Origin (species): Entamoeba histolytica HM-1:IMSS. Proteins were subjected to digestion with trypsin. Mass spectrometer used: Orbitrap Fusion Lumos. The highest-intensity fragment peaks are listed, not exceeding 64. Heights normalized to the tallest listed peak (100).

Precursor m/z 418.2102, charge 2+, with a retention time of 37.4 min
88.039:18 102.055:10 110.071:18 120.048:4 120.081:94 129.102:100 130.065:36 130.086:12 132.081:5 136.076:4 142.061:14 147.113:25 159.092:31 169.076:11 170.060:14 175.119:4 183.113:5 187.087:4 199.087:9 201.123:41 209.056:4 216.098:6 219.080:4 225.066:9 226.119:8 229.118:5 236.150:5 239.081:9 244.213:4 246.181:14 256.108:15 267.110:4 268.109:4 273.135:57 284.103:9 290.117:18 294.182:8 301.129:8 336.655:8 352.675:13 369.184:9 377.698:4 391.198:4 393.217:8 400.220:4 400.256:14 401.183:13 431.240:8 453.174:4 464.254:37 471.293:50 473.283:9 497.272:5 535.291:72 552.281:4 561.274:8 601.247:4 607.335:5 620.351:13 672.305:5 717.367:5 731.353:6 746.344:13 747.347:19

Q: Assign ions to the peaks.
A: 147.113 y1 +K | 246.181 y2 +V | 393.217 y3 +M(ox) | 464.254 y4 +A | 535.291 y5 +A | 301.129 b2 +NW | 129.102 y1-H2O | 130.086 y1-NH3 | 400.256 y4-CH4SO | 471.293 y5-CH4SO | 352.675 y6-NH3 2+ | 284.103 b2-NH3 | 273.135 a2 | 290.117 int AAM(ox) | 159.092 imm. W

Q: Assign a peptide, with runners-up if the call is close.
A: NWAAM(ox)VK (almost certain)